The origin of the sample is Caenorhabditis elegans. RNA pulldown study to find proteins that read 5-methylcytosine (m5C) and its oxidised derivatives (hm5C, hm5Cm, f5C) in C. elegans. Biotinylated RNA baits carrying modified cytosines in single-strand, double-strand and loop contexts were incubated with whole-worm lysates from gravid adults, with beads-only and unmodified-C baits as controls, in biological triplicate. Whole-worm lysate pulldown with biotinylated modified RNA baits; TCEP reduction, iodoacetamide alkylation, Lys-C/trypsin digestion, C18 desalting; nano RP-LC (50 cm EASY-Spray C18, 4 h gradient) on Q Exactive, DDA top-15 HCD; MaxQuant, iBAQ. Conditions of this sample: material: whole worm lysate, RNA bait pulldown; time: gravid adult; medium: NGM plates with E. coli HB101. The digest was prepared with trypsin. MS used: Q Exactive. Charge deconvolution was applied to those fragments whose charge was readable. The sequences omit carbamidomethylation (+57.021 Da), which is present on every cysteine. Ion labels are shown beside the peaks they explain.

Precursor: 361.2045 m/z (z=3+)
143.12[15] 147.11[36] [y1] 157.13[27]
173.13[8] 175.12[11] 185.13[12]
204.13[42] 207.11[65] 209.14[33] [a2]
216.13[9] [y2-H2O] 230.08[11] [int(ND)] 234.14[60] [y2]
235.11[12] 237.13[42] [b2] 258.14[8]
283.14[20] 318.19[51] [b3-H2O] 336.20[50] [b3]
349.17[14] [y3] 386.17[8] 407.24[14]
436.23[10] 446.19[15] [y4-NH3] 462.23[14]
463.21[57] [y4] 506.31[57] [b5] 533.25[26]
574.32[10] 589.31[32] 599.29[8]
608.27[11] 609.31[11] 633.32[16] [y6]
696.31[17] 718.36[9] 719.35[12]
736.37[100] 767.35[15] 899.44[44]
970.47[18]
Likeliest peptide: HVVLGINDSK [almost certain]
Modified residues: none | Theoretical neutral mass: 1080.5928 Da | Mass error: -1.0 ppm | Intensity explained: 44% | Protein: Nucleolar protein 56 (nol-56, Q21276) | Organism: Caenorhabditis elegans | Observed mass: 1080.592 Da | Stretches of unproven order: H1-V2